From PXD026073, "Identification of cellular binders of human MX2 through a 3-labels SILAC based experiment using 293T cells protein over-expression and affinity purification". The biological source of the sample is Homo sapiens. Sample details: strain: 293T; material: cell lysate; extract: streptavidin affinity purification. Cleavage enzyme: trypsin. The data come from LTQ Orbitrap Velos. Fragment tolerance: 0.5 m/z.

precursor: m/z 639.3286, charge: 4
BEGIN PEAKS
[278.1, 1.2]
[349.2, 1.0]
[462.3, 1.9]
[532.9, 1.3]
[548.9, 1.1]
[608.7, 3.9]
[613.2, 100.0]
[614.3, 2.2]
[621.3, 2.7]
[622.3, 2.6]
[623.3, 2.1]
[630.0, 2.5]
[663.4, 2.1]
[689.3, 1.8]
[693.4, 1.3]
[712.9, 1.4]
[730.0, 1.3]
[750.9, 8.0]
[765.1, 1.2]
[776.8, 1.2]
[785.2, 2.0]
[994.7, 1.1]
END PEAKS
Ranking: {"AQNAIAGEGMGISH[Carbamidomethyl]ELITLEISSR": "10%", "[Carbamidomethyl]-AQNAIAGEGMGISHELITLEISSR": "10%", "AQNAIAGEGM[Carbamidomethyl]GISHELITLEISSR": "5%"}
The fragments leave the site open.
Marked peaks, assuming the first: nothing assigned